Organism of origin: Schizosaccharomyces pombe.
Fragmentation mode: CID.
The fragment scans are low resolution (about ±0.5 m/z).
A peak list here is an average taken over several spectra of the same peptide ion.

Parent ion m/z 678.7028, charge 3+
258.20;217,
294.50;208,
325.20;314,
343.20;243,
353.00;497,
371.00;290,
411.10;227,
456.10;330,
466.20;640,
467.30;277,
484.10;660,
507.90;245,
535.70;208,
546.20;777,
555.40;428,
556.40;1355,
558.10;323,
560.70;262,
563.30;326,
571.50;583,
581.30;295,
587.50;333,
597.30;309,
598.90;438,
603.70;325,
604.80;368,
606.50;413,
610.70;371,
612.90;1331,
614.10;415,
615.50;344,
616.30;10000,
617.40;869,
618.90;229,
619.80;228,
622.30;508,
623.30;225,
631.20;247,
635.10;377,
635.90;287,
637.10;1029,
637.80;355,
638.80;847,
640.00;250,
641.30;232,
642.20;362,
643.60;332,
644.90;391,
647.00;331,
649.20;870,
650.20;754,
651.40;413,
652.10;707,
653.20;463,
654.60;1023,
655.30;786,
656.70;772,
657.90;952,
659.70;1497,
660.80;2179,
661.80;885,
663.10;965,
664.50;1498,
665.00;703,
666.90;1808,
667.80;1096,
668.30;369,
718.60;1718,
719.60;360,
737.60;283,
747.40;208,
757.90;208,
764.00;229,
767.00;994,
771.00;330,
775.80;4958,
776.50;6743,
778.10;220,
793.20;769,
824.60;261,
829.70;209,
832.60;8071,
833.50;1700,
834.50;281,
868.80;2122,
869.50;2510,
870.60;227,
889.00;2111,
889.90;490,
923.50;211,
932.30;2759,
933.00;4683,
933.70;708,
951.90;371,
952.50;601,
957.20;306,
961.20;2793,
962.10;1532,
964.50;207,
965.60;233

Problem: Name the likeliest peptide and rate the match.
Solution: {"LGSLIDYMAQIIEKPSQK": "firm, 99%"}

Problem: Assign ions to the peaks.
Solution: y11 2+ 637.10 | b12 2+ 659.70 | y12 2+ 718.60 | y13-H2O 2+ 767.00 | y13 2+ 775.80 | y14 2+ 832.60 | y15 2+ 889.00 | y16 2+ 932.30 | y17 2+ 961.20 | b9 964.50

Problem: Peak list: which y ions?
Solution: y11, y12, y13, y14, y15, y16 and y17.

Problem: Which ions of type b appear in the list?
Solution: b9 and b12.

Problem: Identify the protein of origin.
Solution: Ubiquitin-related modifier 1 (urm1, Q9P3U9), residues 33 to 50.